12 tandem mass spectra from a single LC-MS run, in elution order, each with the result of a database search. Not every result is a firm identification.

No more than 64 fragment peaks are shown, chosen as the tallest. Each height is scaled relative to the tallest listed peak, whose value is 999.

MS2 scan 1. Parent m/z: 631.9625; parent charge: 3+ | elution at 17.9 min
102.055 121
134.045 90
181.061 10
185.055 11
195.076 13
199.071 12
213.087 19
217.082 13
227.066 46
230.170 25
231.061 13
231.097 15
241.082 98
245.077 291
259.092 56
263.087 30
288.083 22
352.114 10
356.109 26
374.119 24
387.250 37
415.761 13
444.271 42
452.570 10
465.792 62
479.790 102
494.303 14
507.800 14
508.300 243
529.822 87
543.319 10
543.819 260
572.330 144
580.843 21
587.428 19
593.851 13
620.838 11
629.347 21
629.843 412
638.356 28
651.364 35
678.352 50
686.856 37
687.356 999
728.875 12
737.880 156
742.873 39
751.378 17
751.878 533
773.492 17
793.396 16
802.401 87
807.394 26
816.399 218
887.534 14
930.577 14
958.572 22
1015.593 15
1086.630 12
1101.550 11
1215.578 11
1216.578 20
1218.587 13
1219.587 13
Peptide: (+229.16)-K(+229.16)GQ(+0.98)GGAGAGDDEEED
Assignment confidence: 98%
Other candidates: nothing close
Labelled peaks: 102.055: imm. E | 134.045: y(1) | 230.170: tag ion | 231.061: int. DD | 231.097: int. EE-CO | 241.082: int. EE-H2O | 245.077: y(2)-H2O | 259.092: int. EE | 263.087: y(2) | 288.083: int. GDD | 374.119: y(3)-H2O | 387.250: b(3)++ | 415.761: b(4)++ | 444.271: b(5)++ | 479.790: b(6)++ | 508.300: b(7)++ | 543.819: b(8)++ | 572.330: b(9)++ | 587.428: b(1) | 620.838: b(10)-H2O++ | 629.843: b(10)++ | 678.352: b(11)-H2O++ | 687.356: b(11)++ | 742.873: b(12)-H2O++ | 751.878: b(12)++ | 773.492: b(3) | 807.394: b(13)-H2O++ | 816.399: b(13)++ | 887.534: b(5) | 930.577: a(6) | 958.572: b(6) | 1015.593: b(7) | 1086.630: b(8)

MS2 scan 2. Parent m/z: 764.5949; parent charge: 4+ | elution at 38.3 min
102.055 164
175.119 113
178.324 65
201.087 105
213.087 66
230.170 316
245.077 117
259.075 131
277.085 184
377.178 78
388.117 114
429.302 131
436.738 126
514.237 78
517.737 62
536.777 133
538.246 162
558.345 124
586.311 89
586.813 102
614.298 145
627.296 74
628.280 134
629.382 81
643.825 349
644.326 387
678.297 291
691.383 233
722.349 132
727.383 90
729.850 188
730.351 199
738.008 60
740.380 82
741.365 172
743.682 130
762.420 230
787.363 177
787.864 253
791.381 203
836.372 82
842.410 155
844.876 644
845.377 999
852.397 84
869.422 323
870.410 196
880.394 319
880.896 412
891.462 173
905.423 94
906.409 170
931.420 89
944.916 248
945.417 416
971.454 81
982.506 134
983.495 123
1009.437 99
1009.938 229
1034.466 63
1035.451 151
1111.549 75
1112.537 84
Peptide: (+229.16)-LEREN(+0.98)AEVDGDDDAEEM(+15.99)EAK(+229.16)AED
Assignment confidence: 85%
Other candidates: nothing close
Labelled peaks: 102.055: imm. E | 230.170: tag ion | 245.077: y(2)-H2O | 436.738: b(5)++ | 536.777: b(7)++ | 558.345: int. EAK(+229.16) | 586.311: b(8)++ | 586.813: b(8)++ isotope | 629.382: int. EAK(+229.16)A | 643.825: b(9)++ | 644.326: b(9)++ isotope | 691.383: y(4) | 729.850: b(11)++ | 730.351: b(11)++ isotope | 762.420: y(5) | 787.363: b(12)++ | 787.864: b(12)++ isotope | 844.876: b(13)++ | 845.377: b(13)++ isotope | 880.394: b(14)++ | 880.896: b(14)++ isotope | 891.462: y(6) | 944.916: b(15)++ | 945.417: b(15)++ isotope | 1009.437: b(16)++ | 1009.938: b(16)++ isotope

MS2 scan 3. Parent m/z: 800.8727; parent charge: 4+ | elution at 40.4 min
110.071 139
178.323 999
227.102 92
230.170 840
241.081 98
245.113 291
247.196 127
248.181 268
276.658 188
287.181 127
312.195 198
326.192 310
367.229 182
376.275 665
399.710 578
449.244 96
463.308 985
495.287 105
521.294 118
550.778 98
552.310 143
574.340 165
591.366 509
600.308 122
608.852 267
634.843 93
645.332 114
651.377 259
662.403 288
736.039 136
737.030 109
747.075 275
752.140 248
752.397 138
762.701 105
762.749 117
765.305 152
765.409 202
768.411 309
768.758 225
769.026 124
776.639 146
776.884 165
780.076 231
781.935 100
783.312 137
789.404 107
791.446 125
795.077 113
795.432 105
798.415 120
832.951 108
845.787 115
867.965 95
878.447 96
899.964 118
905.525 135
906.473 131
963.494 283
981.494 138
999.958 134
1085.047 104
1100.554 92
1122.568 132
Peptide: (+229.16)-HQGVMVGMGQK(+229.16)DS(+79.97)Y(+79.97)VGDEAQSK(+229.16) as its M+2 isotope
Assignment confidence: 55%
Other candidates: (+229.16)-HQGVMVGMGQ(+0.98)K(+229.16)DS(+79.97)Y(+79.97)VGDEAQSK(+229.16) as its M+1 isotope - 40%
The extra dalton could be deamidation or an isotope peak.
Labelled peaks (top candidate): 110.071: imm. H | 230.170: tag ion | 276.658: b(3)++ | 287.181: y(3)-H2O++ | 326.192: b(4)++ | 367.229: b(1) | 376.275: y(1) | 463.308: y(2) | 495.287: b(2) | 552.310: b(3) | 574.340: y(3)-NH3 | 591.366: y(3) | 651.377: b(4) | 662.403: y(4) | 791.446: y(5) | 906.473: y(6) | 963.494: y(7)

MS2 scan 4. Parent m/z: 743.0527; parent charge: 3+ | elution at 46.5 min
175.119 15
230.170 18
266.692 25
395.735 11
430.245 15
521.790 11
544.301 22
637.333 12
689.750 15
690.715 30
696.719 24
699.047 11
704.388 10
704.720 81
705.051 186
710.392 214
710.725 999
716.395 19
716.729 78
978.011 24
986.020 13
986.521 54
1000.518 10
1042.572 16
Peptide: (+229.16)-VRELEGEVES(+79.97)EQ(+0.98)K(+229.16)R
Assignment confidence: 65%
Other candidates: nothing close
Labelled peaks: 175.119: y(1) | 230.170: tag ion | 266.692: y(2)++ | 395.735: y(4)++ | 430.245: y(5)-H3PO4++ | 521.790: b(7)++ | 544.301: y(7)-H3PO4++ | 637.333: y(9)-H3PO4++ | 710.392: prec-H3PO4+++ | 1042.572: b(7)

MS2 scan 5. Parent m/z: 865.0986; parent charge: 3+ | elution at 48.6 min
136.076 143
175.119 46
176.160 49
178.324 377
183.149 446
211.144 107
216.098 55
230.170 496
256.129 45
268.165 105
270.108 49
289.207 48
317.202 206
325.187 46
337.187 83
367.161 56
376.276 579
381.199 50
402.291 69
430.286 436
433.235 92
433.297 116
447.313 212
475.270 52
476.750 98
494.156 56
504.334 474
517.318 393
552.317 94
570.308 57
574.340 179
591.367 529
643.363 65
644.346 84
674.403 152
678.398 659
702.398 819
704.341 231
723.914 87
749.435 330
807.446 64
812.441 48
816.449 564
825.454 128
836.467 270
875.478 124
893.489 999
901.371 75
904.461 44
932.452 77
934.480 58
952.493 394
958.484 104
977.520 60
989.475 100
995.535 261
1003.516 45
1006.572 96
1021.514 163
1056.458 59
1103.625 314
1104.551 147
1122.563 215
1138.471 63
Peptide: (+229.16)-SLSGQYSC(+45.99)TATNPIGSASSGAK(+229.16) as its M+2 isotope
Assignment confidence: 65%
Other candidates: (+229.16)-SLSGQYSC(+45.99)TATN(+0.98)PIGSASSGAK(+229.16) as its M+1 isotope - 30%
The extra dalton could be deamidation or an isotope peak.
Labelled peaks (top candidate): 136.076: imm. Y | 183.149: int. PI-CO | 211.144: int. PI | 216.098: int. TN | 230.170: tag ion | 268.165: int. PIG | 289.207: a(1) | 317.202: b(1) | 325.187: int. NPI | 376.276: y(1) | 402.291: a(2) | 430.286: b(2) | 447.313: y(2) | 504.334: y(3) | 517.318: b(3) | 552.317: y(10)++ | 574.340: b(4) | 591.367: y(4) | 674.403: a(5) | 678.398: y(5) | 702.398: b(5) | 749.435: y(6) | 836.467: y(7) | 875.478: y(8)-H2O | 893.489: y(8) | 934.480: b(7)-H2O | 952.493: b(7) | 1006.572: y(9) | 1103.625: y(10)

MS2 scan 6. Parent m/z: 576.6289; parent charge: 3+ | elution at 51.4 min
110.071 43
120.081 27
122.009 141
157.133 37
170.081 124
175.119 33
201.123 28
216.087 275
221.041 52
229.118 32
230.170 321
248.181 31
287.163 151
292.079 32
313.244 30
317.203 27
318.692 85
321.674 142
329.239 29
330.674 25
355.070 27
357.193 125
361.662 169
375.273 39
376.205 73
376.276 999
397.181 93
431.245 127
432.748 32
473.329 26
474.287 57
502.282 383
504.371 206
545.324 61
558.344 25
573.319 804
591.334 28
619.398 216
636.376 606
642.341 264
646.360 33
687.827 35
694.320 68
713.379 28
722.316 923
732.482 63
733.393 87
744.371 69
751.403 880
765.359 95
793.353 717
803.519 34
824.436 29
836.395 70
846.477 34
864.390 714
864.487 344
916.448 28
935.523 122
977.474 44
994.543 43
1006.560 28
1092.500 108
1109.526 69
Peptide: none found

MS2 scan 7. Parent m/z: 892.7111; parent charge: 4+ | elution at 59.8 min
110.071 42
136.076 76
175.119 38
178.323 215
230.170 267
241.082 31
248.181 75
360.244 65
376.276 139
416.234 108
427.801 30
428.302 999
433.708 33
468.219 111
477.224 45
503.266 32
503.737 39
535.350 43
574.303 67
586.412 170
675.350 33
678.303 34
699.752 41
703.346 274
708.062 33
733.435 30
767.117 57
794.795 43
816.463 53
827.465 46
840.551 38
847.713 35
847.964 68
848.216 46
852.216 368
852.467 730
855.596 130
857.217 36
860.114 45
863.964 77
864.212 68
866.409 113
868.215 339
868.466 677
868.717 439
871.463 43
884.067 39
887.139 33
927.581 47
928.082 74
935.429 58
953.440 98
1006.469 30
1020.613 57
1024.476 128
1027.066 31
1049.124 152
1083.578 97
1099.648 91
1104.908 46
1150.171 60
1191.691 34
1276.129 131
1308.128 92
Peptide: (+229.16)-ADSAEYSAM(+15.99)TTGGQSSAK(+229.16)LS(+79.97)VDLRPLK(+229.16) as its M+1 isotope
Assignment confidence: 80%
Other candidates: (+229.16)-ADSAEYSAM(+15.99)TTGGQSS(+79.97)AK(+229.16)LSVDLRPLK(+229.16) as its M+1 isotope - 15%
The peaks do not settle the modification site.
Labelled peaks (top candidate): 136.076: imm. Y | 230.170: tag ion | 376.276: y(1) | 416.234: b(2) | 428.302: y(5)++ | 503.266: b(3) | 535.350: y(7)++ | 574.303: b(4) | 586.412: y(3) | 675.350: a(5) | 703.346: b(5) | 840.551: y(11)-H3PO4++ | 855.596: y(5) | 866.409: b(6) | 884.067: y(12)-H3PO4++ | 927.581: y(13)-H3PO4++ | 928.082: y(13)-H3PO4++ isotope | 935.429: b(7)-H2O | 953.440: b(7) | 1006.469: b(8)-H2O | 1024.476: b(8)

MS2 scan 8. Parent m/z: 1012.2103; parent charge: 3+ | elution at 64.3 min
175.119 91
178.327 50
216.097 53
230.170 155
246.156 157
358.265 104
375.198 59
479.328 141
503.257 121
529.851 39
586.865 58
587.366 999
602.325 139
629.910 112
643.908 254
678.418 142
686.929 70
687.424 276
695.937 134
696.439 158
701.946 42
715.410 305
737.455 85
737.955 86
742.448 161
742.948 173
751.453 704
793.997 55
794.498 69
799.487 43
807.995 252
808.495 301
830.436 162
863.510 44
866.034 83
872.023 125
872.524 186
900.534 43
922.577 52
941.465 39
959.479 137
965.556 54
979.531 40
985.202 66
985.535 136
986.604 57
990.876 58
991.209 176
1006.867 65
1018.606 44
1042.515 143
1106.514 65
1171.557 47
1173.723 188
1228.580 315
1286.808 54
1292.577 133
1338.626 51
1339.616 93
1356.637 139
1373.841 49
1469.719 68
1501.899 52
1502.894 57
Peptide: K(+229.16)K(+229.16)LETDISQIQGEM(+15.99)EDIVQEAR
Assignment confidence: 75%
Other candidates: (+229.16)-KK(+229.16)LETDISQIQGEM(+15.99)EDIVQEAR - 25%
The peaks do not settle the modification site.
Labelled peaks (top candidate): 175.119: y(1) | 216.097: int. SQ | 230.170: tag ion | 246.156: y(2) | 358.265: b(2)++ | 375.198: y(3) | 479.328: b(4)++ | 503.257: y(4) | 529.851: b(5)++ | 587.366: b(6)++ | 602.325: y(5) | 643.908: b(7)++ | 678.418: b(8)-H2O++ | 687.424: b(8)++ | 715.410: y(6) | 742.448: b(9)-H2O++ | 742.948: b(9)-H2O++ isotope | 751.453: b(9)++ | 799.487: b(10)-NH3++ | 807.995: b(10)++ | 808.495: b(10)++ isotope | 830.436: y(7) | 863.510: b(11)-NH3++ | 872.023: b(11)++ | 872.524: b(11)++ isotope | 900.534: b(12)++ | 941.465: y(8)-H2O | 959.479: y(8) | 990.876: prec-CH4SO+++ | 991.209: prec-CH4SO+++ isotope | 1042.515: y(9)-CH4SO | 1106.514: y(9) | 1171.557: y(10)-CH4SO | 1173.723: b(6) | 1228.580: y(11)-CH4SO | 1286.808: b(7) | 1292.577: y(11) | 1356.637: y(12)-CH4SO | 1373.841: b(8) | 1469.719: y(13)-CH4SO | 1501.899: b(9) | 1502.894: b(9) isotope

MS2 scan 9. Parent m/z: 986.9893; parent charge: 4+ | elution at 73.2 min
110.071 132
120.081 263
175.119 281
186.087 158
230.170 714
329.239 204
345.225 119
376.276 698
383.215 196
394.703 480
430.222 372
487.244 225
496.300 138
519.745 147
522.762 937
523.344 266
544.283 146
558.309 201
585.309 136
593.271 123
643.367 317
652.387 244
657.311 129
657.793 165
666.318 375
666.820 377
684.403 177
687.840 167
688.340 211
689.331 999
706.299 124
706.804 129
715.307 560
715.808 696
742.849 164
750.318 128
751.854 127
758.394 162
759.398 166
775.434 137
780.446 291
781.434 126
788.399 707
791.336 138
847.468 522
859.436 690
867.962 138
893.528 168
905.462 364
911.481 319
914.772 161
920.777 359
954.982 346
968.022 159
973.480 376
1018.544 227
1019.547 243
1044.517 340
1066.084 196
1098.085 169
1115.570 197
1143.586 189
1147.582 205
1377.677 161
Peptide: (+229.16)-AEGSDVANAVLDGADC(+45.99)IMLSGETAK(+229.16)GDYPLEAVR as its M+3 isotope
Assignment confidence: 90%
Other candidates: nothing close
Labelled peaks: 175.119: y(1) | 230.170: tag ion | 345.225: y(3) | 684.403: y(6) | 689.331: b(5) | 788.399: b(6) | 847.468: y(7) | 859.436: b(7) | 867.962: y(14)++ | 911.481: y(15)++ | 968.022: y(16)++ | 973.480: b(8) | 1044.517: b(9) | 1143.586: b(10)

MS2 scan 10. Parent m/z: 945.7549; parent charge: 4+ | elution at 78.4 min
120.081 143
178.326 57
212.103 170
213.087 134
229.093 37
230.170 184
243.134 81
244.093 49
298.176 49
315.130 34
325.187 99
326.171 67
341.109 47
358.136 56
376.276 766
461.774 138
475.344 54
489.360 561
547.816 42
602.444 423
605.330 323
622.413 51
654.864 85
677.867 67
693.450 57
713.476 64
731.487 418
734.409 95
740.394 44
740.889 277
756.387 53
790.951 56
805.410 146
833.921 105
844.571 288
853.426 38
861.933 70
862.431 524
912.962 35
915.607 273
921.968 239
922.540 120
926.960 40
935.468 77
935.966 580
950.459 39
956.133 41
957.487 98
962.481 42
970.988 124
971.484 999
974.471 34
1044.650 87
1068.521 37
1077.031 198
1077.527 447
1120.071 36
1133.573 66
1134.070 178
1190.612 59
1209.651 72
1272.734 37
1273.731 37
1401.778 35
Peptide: (+229.16)-YGK(+229.16)DATN(+0.98)VGDEGGFAPNILENNEALELLK(+229.16)
Assignment confidence: 99%
Other candidates: nothing close
Labelled peaks: 120.081: imm. F | 212.103: int. PN | 229.093: int. NN | 230.170: tag ion | 243.134: int. LE | 244.093: int. EN | 315.130: int. NEA | 325.187: int. PNI | 358.136: int. ENN | 376.276: y(1) | 461.774: b(4)++ | 489.360: y(2) | 547.816: b(6)++ | 602.444: y(3) | 605.330: b(7)++ | 654.864: b(8)++ | 713.476: y(4)-H2O | 731.487: y(4) | 740.889: b(10)++ | 805.410: b(11)++ | 833.921: b(12)++ | 844.571: y(5) | 853.426: b(13)-H2O++ | 862.431: b(13)++ | 915.607: y(6) | 922.540: b(4) | 926.960: b(14)-H2O++ | 935.966: b(14)++ | 962.481: b(15)-H2O++ | 971.484: b(15)++ | 1044.650: y(7) | 1068.521: b(17)-NH3++ | 1077.031: b(17)++ | 1077.527: b(17)++ isotope | 1133.573: b(18)++ | 1209.651: b(7) | 1272.734: y(9) | 1273.731: y(9) isotope | 1401.778: y(10)

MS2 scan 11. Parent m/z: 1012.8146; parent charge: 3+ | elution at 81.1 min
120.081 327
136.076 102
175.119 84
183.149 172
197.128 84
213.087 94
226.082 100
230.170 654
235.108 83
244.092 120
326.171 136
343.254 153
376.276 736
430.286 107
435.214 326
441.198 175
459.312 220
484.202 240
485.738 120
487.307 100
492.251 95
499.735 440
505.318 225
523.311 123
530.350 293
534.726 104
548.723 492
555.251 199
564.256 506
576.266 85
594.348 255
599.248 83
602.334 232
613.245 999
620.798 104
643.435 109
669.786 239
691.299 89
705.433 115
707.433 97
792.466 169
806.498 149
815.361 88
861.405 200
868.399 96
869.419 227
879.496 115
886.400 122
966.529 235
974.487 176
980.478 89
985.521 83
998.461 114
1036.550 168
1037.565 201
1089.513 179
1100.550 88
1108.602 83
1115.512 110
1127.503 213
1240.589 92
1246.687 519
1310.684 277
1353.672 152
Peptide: (+229.16)-LC(+45.99)Y(+79.97)VALGFEQEM(+15.99)ATAASSSSLEK(+229.16) as its M+1 isotope
Assignment confidence: 85%
Other candidates: nothing close
Labelled peaks: 120.081: imm. F | 136.076: imm. Y | 230.170: tag ion | 343.254: b(1) | 376.276: y(1) | 487.307: y(2)-H2O | 492.251: b(2) | 505.318: y(2) | 705.433: y(4) | 792.466: y(5) | 879.496: y(6) | 966.529: y(7) | 1037.565: y(8) | 1108.602: y(9)

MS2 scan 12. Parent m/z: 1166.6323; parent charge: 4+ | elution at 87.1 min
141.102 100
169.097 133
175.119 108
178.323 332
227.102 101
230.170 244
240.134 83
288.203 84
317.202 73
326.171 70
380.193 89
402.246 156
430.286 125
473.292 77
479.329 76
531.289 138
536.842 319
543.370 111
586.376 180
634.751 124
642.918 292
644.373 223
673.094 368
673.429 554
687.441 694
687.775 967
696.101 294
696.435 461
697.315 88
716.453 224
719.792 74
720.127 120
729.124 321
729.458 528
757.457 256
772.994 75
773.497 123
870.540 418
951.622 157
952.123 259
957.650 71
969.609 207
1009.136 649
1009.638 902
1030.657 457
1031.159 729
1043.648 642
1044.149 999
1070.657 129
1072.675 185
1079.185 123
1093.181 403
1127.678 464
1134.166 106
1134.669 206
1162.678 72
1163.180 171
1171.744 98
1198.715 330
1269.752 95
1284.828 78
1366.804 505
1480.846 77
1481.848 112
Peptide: (+229.16)-SLLGK(+229.16)DVLFLK(+229.16)DC(+45.99)VGPEVENAC(+45.99)ANPAAGTVILLENLR as its M+2 isotope
Assignment confidence: 55%
Other candidates: (+229.16)-SLLGK(+229.16)DVLFLK(+229.16)DC(+45.99)VGPEVEN(+0.98)AC(+45.99)ANPAAGTVILLENLR as its M+1 isotope - 30%; (+229.16)-SLLGK(+229.16)DVLFLK(+229.16)DC(+45.99)VGPEVENAC(+45.99)AN(+0.98)PAAGTVILLENLR as its M+1 isotope - 15%
The extra dalton could be deamidation or an isotope peak.
Labelled peaks (top candidate): 175.119: y(1) | 230.170: tag ion | 240.134: int. PAA | 288.203: y(2) | 317.202: b(1) | 326.171: int. PEV | 402.246: y(3) | 430.286: b(2) | 479.329: b(5)++ | 531.289: y(4) | 536.842: b(6)++ | 543.370: b(3) | 586.376: b(7)++ | 634.751: b(11)+++ | 642.918: b(8)++ | 644.373: y(5) | 673.094: b(12)+++ | 673.429: b(12)+++ isotope | 716.453: b(9)++ | 757.457: y(6) | 772.994: b(10)++ | 773.497: b(10)++ isotope | 870.540: y(7) | 951.622: b(11)++ | 952.123: b(11)++ isotope | 957.650: b(5) | 969.609: y(8) | 1009.136: b(12)++ | 1009.638: b(12)++ isotope | 1070.657: y(9) | 1072.675: b(6) | 1127.678: y(10) | 1171.744: b(7) | 1198.715: y(11) | 1269.752: y(12) | 1284.828: b(8) | 1366.804: y(13) | 1480.846: y(14) | 1481.848: y(14) isotope

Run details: The material is from Mus musculus. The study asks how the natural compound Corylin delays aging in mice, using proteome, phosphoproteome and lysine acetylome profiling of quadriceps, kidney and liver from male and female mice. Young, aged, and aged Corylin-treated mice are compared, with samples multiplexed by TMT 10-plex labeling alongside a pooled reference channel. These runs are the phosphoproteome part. Conditions of this sample: strain: C57BL/6J; material: quadriceps muscle; extract: TiO2 phosphopeptide enrichment (acetyl-lysine flow-through); sex: male; mixed groups: young, aged, aged + Corylin, pooled reference. The protease used was trypsin. The instrument used was Orbitrap Fusion Lumos.